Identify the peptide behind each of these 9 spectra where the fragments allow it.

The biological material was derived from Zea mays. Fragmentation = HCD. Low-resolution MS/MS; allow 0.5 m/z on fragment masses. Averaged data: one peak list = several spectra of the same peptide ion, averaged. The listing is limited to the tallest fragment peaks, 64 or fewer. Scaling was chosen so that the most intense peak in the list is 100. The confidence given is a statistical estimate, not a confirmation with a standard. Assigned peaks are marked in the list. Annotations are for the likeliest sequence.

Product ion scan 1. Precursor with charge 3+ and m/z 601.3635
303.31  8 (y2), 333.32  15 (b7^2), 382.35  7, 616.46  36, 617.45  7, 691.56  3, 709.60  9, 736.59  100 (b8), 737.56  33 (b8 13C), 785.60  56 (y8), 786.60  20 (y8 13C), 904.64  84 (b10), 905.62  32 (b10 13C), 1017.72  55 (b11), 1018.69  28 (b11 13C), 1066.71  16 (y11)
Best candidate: ARPVAVAAPALVAGAALQR [probable]
Elemental formula: C80H140N26O21; Explained intensity: 88%

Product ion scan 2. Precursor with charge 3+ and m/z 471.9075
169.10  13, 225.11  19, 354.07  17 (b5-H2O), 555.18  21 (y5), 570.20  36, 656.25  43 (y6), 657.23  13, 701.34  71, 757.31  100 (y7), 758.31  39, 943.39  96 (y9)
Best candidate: AGGVSVSVTTDHGAR [probable]
Elemental formula: C57H96N20O22; Explained intensity: 59%

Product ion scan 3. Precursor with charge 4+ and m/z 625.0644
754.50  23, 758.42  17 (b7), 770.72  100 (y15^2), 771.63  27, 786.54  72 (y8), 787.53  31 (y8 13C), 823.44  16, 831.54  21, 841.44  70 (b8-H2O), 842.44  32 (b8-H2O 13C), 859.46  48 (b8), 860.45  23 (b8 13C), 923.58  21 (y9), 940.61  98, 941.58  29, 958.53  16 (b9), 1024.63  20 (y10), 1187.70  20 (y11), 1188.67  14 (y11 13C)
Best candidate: EGHVDYGTVPGVVYTHPEVASVGK [probable]
Elemental formula: C112H169N29O36; Explained intensity: 69%

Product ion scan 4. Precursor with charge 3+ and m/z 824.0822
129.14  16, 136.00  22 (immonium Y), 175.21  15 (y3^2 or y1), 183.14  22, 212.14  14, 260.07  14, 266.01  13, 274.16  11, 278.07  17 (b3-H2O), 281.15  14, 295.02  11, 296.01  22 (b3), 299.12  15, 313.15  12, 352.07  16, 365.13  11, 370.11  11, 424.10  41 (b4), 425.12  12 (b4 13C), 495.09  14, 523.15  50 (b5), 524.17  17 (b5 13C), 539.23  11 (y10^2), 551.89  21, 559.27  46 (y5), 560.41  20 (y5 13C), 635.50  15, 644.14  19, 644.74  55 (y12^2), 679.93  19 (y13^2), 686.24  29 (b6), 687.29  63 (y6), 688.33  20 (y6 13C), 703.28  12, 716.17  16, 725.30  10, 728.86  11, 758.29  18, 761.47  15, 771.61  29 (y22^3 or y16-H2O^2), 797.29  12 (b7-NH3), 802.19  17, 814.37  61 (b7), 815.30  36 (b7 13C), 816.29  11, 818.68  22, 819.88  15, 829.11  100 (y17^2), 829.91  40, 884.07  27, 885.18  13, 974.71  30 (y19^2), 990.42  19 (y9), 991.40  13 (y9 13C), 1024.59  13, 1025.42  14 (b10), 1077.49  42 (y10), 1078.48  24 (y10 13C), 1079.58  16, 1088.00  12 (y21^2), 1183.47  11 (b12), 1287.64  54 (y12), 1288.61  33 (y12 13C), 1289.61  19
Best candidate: ASHQVYQPGGSAPISSTDKPISSR [confident]
Elemental formula: C105H168N32O37; Explained intensity: 64%

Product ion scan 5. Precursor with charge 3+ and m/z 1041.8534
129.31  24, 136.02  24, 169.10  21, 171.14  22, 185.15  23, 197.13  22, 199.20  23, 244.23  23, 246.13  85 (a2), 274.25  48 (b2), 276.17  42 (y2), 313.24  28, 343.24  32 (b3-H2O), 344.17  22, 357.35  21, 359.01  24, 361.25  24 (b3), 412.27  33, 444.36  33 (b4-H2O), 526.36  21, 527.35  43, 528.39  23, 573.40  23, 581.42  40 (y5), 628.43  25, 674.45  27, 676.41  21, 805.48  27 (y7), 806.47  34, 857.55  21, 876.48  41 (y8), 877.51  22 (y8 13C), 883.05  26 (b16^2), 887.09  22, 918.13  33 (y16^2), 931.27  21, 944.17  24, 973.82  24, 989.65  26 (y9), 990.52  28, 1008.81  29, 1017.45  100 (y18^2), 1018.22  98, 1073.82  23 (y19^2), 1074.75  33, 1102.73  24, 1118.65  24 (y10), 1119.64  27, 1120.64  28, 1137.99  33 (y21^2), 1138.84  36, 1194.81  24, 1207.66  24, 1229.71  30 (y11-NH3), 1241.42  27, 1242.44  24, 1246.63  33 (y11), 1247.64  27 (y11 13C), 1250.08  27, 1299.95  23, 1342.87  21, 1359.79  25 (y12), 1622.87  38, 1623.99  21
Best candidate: C[Carbamidomethyl]LSTFQIAGLPTNVDFLQELASHSAFEK [confident]
Elemental formula: C140H215N35O44S; Explained intensity: 40%

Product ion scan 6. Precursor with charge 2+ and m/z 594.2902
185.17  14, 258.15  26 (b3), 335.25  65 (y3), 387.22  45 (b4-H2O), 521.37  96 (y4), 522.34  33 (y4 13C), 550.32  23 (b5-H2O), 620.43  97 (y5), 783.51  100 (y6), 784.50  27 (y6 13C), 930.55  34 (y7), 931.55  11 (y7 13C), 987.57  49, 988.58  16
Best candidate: EGAFYVWTSK [confident]
Elemental formula: C57H78N12O16; Explained intensity: 87%

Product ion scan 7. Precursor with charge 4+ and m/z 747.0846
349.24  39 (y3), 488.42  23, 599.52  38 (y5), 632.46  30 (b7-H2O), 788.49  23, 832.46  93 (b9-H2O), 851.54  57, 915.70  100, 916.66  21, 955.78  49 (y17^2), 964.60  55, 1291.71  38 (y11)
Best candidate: DHPGGADSILINAGTDC[Carbamidomethyl]TEEFDAIHSDK [possible]

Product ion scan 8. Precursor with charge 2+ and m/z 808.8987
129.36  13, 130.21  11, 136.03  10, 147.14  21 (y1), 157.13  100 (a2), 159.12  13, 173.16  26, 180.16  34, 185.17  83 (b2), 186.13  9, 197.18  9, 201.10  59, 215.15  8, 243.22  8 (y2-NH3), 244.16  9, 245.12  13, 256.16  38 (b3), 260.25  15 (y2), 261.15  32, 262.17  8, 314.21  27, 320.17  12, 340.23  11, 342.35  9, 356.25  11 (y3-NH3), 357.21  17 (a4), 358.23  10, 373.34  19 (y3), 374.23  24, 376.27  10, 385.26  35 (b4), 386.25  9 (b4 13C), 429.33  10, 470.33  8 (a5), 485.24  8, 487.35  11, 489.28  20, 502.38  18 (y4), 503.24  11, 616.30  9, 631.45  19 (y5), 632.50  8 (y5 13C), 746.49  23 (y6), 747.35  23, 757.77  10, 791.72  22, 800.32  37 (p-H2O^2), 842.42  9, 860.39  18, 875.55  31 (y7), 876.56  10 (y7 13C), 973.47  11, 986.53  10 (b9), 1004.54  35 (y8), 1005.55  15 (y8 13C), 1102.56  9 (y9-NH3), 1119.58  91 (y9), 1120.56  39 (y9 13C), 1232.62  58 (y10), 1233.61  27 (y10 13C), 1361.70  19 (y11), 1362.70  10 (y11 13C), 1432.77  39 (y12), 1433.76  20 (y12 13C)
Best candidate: AIAELDEEDEELIK [confident]
Elemental formula: C69H113N15O29; Explained intensity: 63%

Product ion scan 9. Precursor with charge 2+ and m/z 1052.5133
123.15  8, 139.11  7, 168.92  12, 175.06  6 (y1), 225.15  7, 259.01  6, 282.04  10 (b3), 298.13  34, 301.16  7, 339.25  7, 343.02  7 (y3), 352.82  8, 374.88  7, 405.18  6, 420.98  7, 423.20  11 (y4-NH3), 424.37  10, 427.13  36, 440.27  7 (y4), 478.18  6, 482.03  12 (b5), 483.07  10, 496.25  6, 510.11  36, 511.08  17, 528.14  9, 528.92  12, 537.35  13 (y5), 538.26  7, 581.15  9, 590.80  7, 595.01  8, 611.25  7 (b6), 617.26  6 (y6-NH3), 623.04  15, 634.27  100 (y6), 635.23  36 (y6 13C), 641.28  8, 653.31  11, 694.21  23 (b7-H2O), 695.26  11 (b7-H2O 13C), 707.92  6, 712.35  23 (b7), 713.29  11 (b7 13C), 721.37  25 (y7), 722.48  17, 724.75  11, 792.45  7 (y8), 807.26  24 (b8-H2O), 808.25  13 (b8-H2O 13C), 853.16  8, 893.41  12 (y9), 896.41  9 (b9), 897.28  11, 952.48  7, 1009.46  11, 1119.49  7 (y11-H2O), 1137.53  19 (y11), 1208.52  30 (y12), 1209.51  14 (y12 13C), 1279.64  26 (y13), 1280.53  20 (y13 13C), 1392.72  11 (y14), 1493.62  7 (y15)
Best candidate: [Acetyl]-AAPAEETLAAEDTASPPPPAR [confident]
Elemental formula: C90H142N24O34; Explained intensity: 56%